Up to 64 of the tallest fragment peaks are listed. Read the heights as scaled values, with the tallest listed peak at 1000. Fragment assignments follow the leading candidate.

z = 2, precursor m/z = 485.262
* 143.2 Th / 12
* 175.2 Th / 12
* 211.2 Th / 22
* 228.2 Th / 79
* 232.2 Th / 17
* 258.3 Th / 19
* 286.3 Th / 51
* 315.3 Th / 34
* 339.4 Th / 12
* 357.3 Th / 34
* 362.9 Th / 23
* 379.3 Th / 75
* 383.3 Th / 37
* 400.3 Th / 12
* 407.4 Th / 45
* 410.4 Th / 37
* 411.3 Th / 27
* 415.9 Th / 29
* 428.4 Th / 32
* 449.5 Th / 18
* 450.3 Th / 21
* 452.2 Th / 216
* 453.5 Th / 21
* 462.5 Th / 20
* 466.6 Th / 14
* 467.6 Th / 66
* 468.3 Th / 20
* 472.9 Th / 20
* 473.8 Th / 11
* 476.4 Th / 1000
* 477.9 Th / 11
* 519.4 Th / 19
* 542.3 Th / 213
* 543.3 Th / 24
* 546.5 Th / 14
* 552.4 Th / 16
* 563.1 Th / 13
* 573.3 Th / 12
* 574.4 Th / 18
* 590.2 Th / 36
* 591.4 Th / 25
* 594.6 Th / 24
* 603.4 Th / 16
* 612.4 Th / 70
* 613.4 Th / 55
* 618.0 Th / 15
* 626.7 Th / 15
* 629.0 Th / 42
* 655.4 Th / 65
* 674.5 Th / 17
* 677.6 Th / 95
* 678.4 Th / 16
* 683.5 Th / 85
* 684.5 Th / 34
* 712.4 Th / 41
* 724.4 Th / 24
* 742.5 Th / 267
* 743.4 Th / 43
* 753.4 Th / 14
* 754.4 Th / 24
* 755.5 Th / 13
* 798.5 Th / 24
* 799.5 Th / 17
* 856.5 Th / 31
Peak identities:
b(2)-NH3: 211.2
b(2): 228.2
b(3): 315.3
y(3): 379.3
b(4)-H2O: 410.4
b(4): 428.4
parent-H2O++: 476.4
y(4): 542.3
y(4) iso1: 543.3
b(5): 591.4
y(5): 655.4
y(6)-H2O: 724.4
y(6): 742.5
y(6) iso1: 743.4
y(7): 856.5
Peptide matches:
1. INSLYFGR	99%
Modified residues: none
Chemical formula: C45H68N12O12
Theoretical neutral mass: 968.5080 Da
Backbone bonds with an ion: 5 of 7
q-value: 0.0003
Observed mass: 968.509 Da
Residues the ladder does not order: F6-R8

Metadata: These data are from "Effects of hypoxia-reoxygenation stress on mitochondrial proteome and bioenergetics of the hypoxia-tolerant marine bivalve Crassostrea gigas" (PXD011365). The sample under study is from Magallana gigas. Experimental condition: material: gill mitochondria; extract: phosphoprotein-enriched mitochondrial proteins. Digestion enzyme: trypsin. The fragment scans are low resolution (about ±0.5 m/z).